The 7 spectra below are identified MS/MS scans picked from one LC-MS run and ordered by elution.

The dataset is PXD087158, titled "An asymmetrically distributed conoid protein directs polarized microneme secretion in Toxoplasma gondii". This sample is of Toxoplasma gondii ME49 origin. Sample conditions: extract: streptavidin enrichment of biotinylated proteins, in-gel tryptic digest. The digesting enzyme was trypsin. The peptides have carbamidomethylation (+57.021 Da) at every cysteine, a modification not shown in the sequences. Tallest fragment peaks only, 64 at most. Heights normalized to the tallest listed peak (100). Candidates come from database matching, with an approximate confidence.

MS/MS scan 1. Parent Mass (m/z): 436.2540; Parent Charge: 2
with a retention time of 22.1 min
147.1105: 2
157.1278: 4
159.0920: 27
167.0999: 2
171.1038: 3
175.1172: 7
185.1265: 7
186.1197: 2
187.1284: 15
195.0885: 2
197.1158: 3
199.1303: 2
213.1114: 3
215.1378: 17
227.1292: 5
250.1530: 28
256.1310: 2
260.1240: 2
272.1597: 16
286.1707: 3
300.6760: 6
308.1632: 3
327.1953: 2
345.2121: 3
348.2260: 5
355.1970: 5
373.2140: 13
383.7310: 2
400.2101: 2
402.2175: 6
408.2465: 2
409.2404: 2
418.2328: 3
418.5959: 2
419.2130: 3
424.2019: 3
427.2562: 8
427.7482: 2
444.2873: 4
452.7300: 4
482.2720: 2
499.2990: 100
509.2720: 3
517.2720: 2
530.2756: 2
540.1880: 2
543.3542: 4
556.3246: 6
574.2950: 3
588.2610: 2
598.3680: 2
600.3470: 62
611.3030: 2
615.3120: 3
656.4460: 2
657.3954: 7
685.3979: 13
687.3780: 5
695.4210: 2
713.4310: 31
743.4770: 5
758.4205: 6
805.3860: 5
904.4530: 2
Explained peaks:
y1 175.1172
y5++ 250.1530
b3-H2O 256.1310
a4 345.2121
b4-H2O 355.1970
b4 373.2140
y8-H2O++ 383.7310
y5-NH3 482.2720
y5 499.2990
y6 598.3680
y7 685.3979
Plausible peptides:
1. SVSVAGVPR: 0.98
Formula: C37H66N12O12; Intensity explained: 35%; Bond coverage: 4 of 8; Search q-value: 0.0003; Protein: Uncharacterized protein (TGME49_248740, S8G0I2); Protein's organism: Toxoplasma gondii

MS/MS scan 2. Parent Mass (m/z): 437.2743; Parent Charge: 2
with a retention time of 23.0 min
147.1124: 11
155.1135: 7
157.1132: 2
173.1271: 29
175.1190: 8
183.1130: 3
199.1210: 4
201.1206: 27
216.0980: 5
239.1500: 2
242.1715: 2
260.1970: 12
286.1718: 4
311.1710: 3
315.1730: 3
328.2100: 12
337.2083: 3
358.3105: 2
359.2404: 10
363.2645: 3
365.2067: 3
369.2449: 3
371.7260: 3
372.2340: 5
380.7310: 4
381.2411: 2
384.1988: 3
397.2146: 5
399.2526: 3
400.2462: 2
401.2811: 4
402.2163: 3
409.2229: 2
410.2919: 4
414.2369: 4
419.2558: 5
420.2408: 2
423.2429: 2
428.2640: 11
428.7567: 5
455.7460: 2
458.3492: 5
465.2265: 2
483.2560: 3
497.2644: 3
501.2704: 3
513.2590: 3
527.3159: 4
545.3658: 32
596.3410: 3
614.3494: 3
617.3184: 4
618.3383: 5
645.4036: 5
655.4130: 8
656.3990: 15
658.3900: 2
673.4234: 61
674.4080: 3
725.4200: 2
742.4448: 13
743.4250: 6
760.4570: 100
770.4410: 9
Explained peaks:
y1 147.1124
a2 173.1271
b2-H2O 183.1130
b2 201.1206
int. SQ 216.0980
y2 260.1970
b3-H2O 311.1710
y6-H2O++ 328.2100
y7-H2O++ 371.7260
y7++ 380.7310
int. QSVV 414.2369
precursor-H2O++ 428.2640
precursor-NH3++ 428.7567
y5 545.3658
b6-H2O 596.3410
b6 614.3494
y6-H2O 655.4130
y6-NH3 656.3990
y6 673.4234
y7-H2O 742.4448
y7-NH3 743.4250
y7 760.4570
Plausible peptides:
1. LSQSVVLK: 0.99
Formula: C39H72N10O12; Intensity explained: 70%; Bond coverage: 5 of 7; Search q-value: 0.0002; Protein: CCT-theta (TGME49_287500, S8F8T7); Protein's organism: Toxoplasma gondii

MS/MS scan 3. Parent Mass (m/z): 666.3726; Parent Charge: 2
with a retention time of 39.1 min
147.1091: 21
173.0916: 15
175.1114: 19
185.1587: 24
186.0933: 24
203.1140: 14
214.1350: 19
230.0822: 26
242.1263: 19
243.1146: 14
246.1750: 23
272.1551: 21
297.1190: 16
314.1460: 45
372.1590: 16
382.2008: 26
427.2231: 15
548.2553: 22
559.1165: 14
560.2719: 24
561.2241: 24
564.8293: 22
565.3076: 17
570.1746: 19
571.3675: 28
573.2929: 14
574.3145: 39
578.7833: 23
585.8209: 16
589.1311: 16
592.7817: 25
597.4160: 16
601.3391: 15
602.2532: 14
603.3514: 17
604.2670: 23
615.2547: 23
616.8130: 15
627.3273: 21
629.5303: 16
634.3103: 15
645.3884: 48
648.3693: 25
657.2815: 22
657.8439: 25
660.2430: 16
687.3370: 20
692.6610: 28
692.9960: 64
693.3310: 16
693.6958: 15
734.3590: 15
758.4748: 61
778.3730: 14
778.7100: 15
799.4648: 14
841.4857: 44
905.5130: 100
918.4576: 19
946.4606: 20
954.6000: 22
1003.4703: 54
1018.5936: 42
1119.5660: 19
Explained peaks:
b3-NH3 297.1190
b3 314.1460
b4 427.2231
y10-H2O++ 564.8293
y10-NH3++ 565.3076
y6 645.3884
b6 687.3370
y7 758.4748
y8 905.5130
y9-CH4SO 954.6000
y9 1018.5936
Plausible peptides:
1. ANQIM(ox)LATQVVK: 0.90
Formula: C57H102N16O18S; Intensity explained: 26%; Bond coverage: 4 of 11; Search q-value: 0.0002; Protein: T-complex protein 1 subunit epsilon (TGME49_202370, S8F368); Protein's organism: Toxoplasma gondii

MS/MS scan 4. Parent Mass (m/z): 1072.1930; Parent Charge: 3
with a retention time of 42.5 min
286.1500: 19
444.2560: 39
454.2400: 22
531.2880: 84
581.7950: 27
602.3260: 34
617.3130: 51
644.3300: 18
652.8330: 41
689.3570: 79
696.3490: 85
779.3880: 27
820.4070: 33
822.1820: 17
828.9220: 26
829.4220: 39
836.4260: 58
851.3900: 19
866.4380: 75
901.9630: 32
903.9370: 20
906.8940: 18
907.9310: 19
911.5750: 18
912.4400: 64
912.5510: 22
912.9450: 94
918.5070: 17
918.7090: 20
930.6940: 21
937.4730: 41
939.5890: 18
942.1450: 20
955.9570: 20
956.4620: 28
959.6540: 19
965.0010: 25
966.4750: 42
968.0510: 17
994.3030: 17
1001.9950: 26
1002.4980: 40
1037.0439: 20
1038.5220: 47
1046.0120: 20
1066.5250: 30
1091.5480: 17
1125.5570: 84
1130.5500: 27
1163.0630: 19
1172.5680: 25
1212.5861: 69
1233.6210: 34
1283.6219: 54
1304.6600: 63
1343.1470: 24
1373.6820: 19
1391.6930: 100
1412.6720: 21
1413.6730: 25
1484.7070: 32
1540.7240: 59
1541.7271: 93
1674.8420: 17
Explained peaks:
b2 286.1500
y4 444.2560
b4 454.2400
y5 531.2880
b11++ 581.7950
y6 602.3260
b12++ 617.3130
b13++ 652.8330
y7 689.3570
b14++ 696.3490
b16-H2O++ 779.3880
y17++ 820.4070
b17-H2O++ 828.9220
b17-H2O++ 13C 829.4220
y8 836.4260
b8 866.4380
b19++ 901.9630
y19-NH3++ 903.9370
y19++ 912.4400
y19++ 13C 912.9450
y9 937.4730
y20++ 955.9570
y20++ 13C 956.4620
b20++ 966.4750
b21++ 1001.9950
b21++ 13C 1002.4980
y10 1038.5220
precursor-NH3+++ 1066.5250
b10 1091.5480
y11 1125.5570
b24-H2O++ 1130.5500
y12 1212.5861
b12 1233.6210
y13 1283.6219
b13 1304.6600
b14-H2O 1373.6820
b14 1391.6930
y14 1412.6720
y14 13C 1413.6730
y16 1540.7240
y16 13C 1541.7271
b17 1674.8420
Plausible peptides:
1. ERPAPVSEPQAAASPSVGAEASSTTFSASPATR: 0.99
Formula: C135H216N40O51; Intensity explained: 81%; Bond coverage: 21 of 32; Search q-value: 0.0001; Protein: Dihydrolipoamide acetyltransferase component of pyruvate dehydrogenase complex (TGRH88_007270, A0A7J6KDQ1); Protein's organism: Toxoplasma gondii

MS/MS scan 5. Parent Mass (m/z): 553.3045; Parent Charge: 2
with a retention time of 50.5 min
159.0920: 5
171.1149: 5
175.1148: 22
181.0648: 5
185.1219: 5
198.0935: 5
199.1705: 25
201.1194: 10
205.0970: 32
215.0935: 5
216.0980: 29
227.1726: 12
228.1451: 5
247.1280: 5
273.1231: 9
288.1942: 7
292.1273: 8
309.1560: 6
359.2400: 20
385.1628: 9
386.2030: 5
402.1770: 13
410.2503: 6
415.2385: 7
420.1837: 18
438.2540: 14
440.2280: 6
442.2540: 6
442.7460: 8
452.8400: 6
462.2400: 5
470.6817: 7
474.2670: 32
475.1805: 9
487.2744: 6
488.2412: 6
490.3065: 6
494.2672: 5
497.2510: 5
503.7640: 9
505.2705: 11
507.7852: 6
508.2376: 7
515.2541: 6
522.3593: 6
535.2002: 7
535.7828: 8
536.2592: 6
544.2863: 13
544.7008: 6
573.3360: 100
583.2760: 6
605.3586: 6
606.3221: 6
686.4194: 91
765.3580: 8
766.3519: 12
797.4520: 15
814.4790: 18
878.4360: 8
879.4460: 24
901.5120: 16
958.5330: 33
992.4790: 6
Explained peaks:
b2 205.0970
int. SQ 216.0980
b3 292.1273
y3 359.2400
int. GSQI 386.2030
b4-H2O 402.1770
b4 420.1837
y8-H2O++ 442.2540
y8-NH3++ 442.7460
y4 474.2670
y5 573.3360
y6 686.4194
y7-NH3 797.4520
y7 814.4790
y8 901.5120
y9 958.5330
Plausible peptides:
1. FGSQIVDALR: 0.99
Formula: C49H80N14O15; Intensity explained: 53%; Bond coverage: 7 of 9; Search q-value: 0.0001; Protein: Acetyl-CoA carboxylase ACC1 (ACC1, S8FE00); Protein's organism: Toxoplasma gondii

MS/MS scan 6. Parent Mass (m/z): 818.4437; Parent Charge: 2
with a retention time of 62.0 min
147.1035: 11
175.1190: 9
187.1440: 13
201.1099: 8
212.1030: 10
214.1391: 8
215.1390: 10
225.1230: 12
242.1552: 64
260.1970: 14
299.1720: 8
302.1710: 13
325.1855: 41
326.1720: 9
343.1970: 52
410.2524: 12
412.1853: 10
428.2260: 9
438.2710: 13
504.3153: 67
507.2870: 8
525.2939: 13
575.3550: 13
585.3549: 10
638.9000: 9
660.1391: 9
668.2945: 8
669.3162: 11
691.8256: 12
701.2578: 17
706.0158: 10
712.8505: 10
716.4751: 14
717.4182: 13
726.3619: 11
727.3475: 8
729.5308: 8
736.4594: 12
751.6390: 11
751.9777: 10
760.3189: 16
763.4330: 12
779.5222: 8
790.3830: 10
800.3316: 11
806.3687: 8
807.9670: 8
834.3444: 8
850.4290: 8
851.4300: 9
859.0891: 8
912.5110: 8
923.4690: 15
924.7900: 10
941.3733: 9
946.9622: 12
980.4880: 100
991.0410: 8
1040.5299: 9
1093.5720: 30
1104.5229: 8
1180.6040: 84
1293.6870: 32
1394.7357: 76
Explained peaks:
int. TI-CO 187.1440
int. TI 215.1390
b2-NH3 225.1230
y2 260.1970
int. TIS 302.1710
b3-H2O 325.1855
b3-NH3 326.1720
b3 343.1970
b4-H2O 438.2710
y4 504.3153
y5 575.3550
y7 763.4330
y8 923.4690
y9 980.4880
y10 1093.5720
y11 1180.6040
y12 1293.6870
y13 1394.7357
Plausible peptides:
1. LQTISLGCSTAPFIK: 0.99
Formula: C73H122N18O22S; Intensity explained: 54%; Bond coverage: 10 of 14; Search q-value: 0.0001; Protein: Translation initiation factor eIF2B subunit epsilon (TGME49_274190, A0A125YWB2); Protein's organism: Toxoplasma gondii

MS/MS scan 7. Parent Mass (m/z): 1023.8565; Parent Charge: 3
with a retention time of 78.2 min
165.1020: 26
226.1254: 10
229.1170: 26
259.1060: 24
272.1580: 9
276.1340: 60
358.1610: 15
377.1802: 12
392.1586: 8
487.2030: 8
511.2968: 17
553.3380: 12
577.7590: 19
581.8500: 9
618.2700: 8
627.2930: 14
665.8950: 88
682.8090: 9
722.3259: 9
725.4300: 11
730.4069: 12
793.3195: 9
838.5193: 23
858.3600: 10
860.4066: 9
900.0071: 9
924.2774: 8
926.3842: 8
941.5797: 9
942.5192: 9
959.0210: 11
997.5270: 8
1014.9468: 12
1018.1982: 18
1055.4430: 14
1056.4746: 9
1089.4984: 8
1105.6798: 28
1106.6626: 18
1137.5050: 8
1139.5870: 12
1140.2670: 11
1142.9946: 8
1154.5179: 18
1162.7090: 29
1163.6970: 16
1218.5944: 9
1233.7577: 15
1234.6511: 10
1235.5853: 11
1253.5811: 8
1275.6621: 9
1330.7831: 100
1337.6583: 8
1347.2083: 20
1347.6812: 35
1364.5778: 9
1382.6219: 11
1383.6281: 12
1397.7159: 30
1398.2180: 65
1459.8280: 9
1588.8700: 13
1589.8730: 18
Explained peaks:
int. VE 229.1170
b2-NH3 259.1060
int. TIG 272.1580
b2 276.1340
int. EVE 358.1610
b3 377.1802
int. EVEE 487.2030
y5 511.2968
y11++ 553.3380
y12++ 581.8500
y14++ 665.8950
y7 725.4300
y8 838.5193
b10 1055.4430
y11 1105.6798
b11 1154.5179
b12 1253.5811
y14 1330.7831
b13 1382.6219
b13 13C 1383.6281
y28++ 1397.7159
y28++ 13C 1398.2180
y15 1459.8280
y16 1588.8700
y16 13C 1589.8730
Plausible peptides:
1. FQTGSNSAFDVVEVEEPAGPAVLTIGLGHK: 0.90
Formula: C137H213N35O45; Intensity explained: 57%; Bond coverage: 14 of 29; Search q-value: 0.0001; Protein: Micronemal protein 1 (MIC1, O00834); Protein's organism: Toxoplasma gondii